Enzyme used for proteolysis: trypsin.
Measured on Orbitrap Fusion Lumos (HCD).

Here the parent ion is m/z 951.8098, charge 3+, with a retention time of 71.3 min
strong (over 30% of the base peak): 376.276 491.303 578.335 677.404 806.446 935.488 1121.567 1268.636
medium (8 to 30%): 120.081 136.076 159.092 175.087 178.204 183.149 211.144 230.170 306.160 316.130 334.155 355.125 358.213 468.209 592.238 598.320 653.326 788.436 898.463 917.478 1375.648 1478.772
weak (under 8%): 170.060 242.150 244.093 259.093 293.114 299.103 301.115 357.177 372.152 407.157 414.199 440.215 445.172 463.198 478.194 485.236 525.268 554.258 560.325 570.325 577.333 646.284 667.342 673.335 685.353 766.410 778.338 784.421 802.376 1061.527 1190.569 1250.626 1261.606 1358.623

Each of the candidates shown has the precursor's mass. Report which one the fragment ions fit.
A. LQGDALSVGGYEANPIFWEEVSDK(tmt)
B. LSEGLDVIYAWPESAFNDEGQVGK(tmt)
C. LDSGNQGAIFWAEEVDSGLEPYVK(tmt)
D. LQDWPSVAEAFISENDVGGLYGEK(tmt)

It is A, LQGDALSVGGYEANPIFWEEVSDK(tmt). The b and y ion matches total 20 for A, 1 for B, 1 for C and 3 for D.

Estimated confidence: firm, 99%
Labelled peaks: {"120.081": "immonium F", "136.076": "immonium Y", "159.092": "immonium W", "183.149": "internal PI-28", "211.144": "internal PI", "230.170": "cleaved tag", "242.150": "b2", "244.093": "internal GDA", "259.093": "internal EE", "293.114": "internal YE", "301.115": "internal QGD", "306.160": "internal FW-28", "316.130": "internal WE", "334.155": "internal FW", "357.177": "internal GDAL", "358.213": "internal PIF", "372.152": "internal QGDA", "376.276": "y1", "407.157": "internal GGYE", "414.199": "b4", "445.172": "internal WEE", "463.198": "internal FWE", "468.209": "b5-17", "478.194": "internal YEAN", "485.236": "b5", "491.303": "y2", "560.325": "y3-18", "570.325": "a6", "578.335": "y3", "592.238": "internal FWEE", "598.320": "b6", "667.342": "b7-18", "673.335": "internal PIFWE", "677.404": "y4", "685.353": "b7", "766.410": "b8-18", "784.421": "b8", "788.436": "y5-18", "802.376": "internal PIFWEE", "806.446": "y5", "898.463": "b10", "917.478": "y6-18", "935.488": "y6", "1061.527": "b11", "1121.567": "y7", "1190.569": "b12", "1250.626": "y8-18", "1261.606": "b13", "1268.636": "y8", "1358.623": "b14-17", "1375.648": "b14", "1478.772": "y10"}